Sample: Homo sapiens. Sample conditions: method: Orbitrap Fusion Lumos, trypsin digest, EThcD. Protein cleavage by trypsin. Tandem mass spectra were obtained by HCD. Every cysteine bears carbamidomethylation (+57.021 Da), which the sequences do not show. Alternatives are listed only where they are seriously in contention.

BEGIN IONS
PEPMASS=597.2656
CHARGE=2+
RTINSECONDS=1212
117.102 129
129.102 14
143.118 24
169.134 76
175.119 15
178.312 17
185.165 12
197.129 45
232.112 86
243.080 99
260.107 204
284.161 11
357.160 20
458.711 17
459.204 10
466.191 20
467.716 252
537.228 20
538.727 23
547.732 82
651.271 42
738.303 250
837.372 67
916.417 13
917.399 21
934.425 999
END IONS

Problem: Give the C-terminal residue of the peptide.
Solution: R, arginine.

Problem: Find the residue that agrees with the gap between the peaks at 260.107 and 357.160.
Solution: Delta = 97.053; match: proline (P) (residue mass 97.053).

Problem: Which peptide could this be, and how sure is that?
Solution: VCPVSNAMCR (confidence 0.99)

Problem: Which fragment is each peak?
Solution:
ion	m/z
internal PV-CO	169.134
y1	175.119
internal PV	197.129
a2	232.112
b2	260.107
internal PVS	284.161
b3	357.160
y8-H2O²⁺	458.711
y8-NH3²⁺	459.204
y3	466.191
y8²⁺	467.716
y4	537.228
y9-H2O²⁺	538.727
y9²⁺	547.732
y5	651.271
y6	738.303
y7	837.372
y8-H2O	916.417
y8-NH3	917.399
y8	934.425